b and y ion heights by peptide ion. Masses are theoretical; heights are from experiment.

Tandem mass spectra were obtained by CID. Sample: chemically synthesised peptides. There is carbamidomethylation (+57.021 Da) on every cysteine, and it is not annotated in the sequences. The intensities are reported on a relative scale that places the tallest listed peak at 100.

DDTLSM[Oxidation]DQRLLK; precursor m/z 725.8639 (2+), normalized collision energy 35
1304.62 : 32 "b11"
1191.53 : 16 "b10"
1119.62 : 3 "y9"
1078.45 : 11 "b9"
1006.53 : 24 "y8"
919.50 : 8 "y7"
794.29 : 11 "b7"
772.47 : 11 "y6"
679.26 : 3 "b6"
668.35 : 38 "y11++"
657.44 : 54 "y5"
652.81 : 5 "b11++"
610.84 : 100 "y10++"
596.27 : 5 "b10++"
560.31 : 5 "y9++"
539.73 : 14 "b9++"
532.22 : 5 "b5"
529.38 : 14 "y4"
503.77 : 8 "y8++"
445.19 : 5 "b4"
373.28 : 5 "y3"
332.11 : 11 "b3"
260.20 : 5 "y2"

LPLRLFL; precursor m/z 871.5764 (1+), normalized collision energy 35
758.49 : 100 "y6"
740.48 : 43 "b6"
661.44 : 6 "y5"
593.41 : 15 "b5"
548.36 : 36 "y4"
480.33 : 40 "b4"
324.23 : 4 "b3"
279.17 : 2 "y2"

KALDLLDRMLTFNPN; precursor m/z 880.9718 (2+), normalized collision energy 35
1632.84 : 2 "y14"
1561.80 : 2 "y13"
1531.83 : 38 "b13"
1448.72 : 2 "y12"
1417.79 : 37 "b12"
1333.69 : 11 "y11"
1270.72 : 12 "b11"
1220.61 : 7 "y10"
1169.67 : 50 "b10"
1107.53 : 8 "y9"
1056.59 : 10 "b9"
992.50 : 17 "y8"
925.55 : 5 "b8"
836.40 : 4 "y7"
816.92 : 3 "y14++"
814.95 : 26 "b14++"
781.41 : 3 "y13++"
769.45 : 16 "b7"
766.42 : 100 "b13++"
724.86 : 2 "y12++"
709.40 : 15 "b12++"
705.36 : 5 "y6"
667.35 : 1 "y11++"
654.42 : 5 "b6"
635.86 : 6 "b11++"
592.27 : 8 "y5"
585.34 : 2 "b10++"
541.33 : 3 "b5"
491.22 : 2 "y4"
428.25 : 7 "b4"
344.16 : 9 "y3"

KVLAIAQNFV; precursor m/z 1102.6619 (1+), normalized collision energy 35
985.58 : 100 "b9"
974.57 : 3 "y9"
875.50 : 6 "y8"
838.51 : 33 "b8"
762.41 : 5 "y7"
724.47 : 30 "b7"
691.38 : 5 "y6"
596.41 : 22 "b6"
578.29 : 5 "y5"
525.38 : 28 "b5"
507.26 : 3 "y4"
412.29 : 4 "b4"
341.25 : 1 "b3"

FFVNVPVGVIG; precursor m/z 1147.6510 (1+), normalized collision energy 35
1072.62 : 91 "b10"
959.53 : 100 "b9"
860.47 : 12 "b8"
853.51 : 3 "y9"
803.45 : 11 "b7"
754.45 : 5 "y8"
704.38 : 3 "b6"
640.40 : 4 "y7"
607.32 : 12 "b5"
541.33 : 69 "y6"
508.26 : 1 "b4"

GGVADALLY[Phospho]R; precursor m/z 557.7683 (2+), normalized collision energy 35
1000.49 : 3 "y8"
940.42 : 10 "b9"
901.42 : 41 "y7"
830.38 : 55 "y6"
715.35 : 36 "y5"
697.39 : 45 "b8"
644.32 : 60 "y4"
584.30 : 43 "b7"
531.23 : 100 "y3"
529.26 : 41 "y9++"
500.75 : 24 "y8++"
471.22 : 32 "b6"
451.21 : 9 "y7++"
418.15 : 72 "y2"
415.69 : 2 "y6++"
400.18 : 19 "b5"
358.18 : 3 "y5++"
285.16 : 14 "b4"
214.12 : 13 "b3"
175.12 : 5 "y1"

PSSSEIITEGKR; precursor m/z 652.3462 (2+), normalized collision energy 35
1206.63 : 11 "y11"
1129.57 : 12 "b11"
1119.60 : 28 "y10"
1032.57 : 23 "y9"
1001.48 : 3 "b10"
945.54 : 25 "y8"
944.46 : 8 "b9"
816.49 : 70 "y7"
815.41 : 5 "b8"
714.37 : 19 "b7"
703.41 : 100 "y6"
603.82 : 46 "y11++"
601.28 : 33 "b6"
590.33 : 89 "y5"
565.29 : 9 "b11++"
560.30 : 59 "y10++"
516.79 : 3 "y9++"
489.28 : 21 "y4"
488.20 : 28 "b5"
473.27 : 1 "y8++"
408.75 : 2 "y7++"
360.24 : 25 "y3"
359.16 : 3 "b4"
303.21 : 2 "y2"
272.12 : 5 "b3"
185.09 : 2 "b2"

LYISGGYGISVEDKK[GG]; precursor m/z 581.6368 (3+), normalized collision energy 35
924.48 : 3 "b9"
819.42 : 6 "y6"
815.41 : 8 "y14++"
811.40 : 3 "b8"
754.38 : 2 "b7"
741.88 : 3 "b14++"
733.88 : 100 "y13++"
732.39 : 5 "y5"
633.32 : 21 "y4"
605.31 : 3 "y10++"
534.29 : 1 "b5"
504.28 : 5 "y3"
495.27 : 2 "y8++"
477.27 : 3 "b4"
466.76 : 1 "y7++"
410.21 : 4 "y6++"
390.24 : 5 "b3"
389.25 : 2 "y2"
366.70 : 1 "y5++"
277.15 : 19 "b2"
261.16 : 2 "y1"

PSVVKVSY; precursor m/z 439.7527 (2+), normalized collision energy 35
781.45 : 43 "y7"
697.42 : 100 "b7"
694.41 : 30 "y6"
610.39 : 38 "b6"
595.34 : 22 "y5"
511.32 : 5 "b5"
496.28 : 8 "y4"
383.23 : 17 "b4"
368.18 : 3 "y3"
349.22 : 29 "b7++"
347.71 : 5 "y6++"
305.70 : 3 "b6++"
284.16 : 8 "b3"
269.11 : 48 "y2"
248.64 : 1 "y4++"
185.09 : 56 "b2"
182.08 : 99 "y1"

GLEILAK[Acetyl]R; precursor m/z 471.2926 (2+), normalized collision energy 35
771.47 : 18 "y6"
767.47 : 21 "b7"
642.43 : 47 "y5"
597.36 : 25 "b6"
529.35 : 78 "y4"
526.32 : 67 "b5"
442.78 : 2 "y7++"
416.26 : 100 "y3"
413.24 : 45 "b4"
386.24 : 32 "y6++"
345.22 : 29 "y2"
300.16 : 27 "b3"
265.18 : 1 "y4++"
175.12 : 13 "y1"
171.11 : 18 "b2"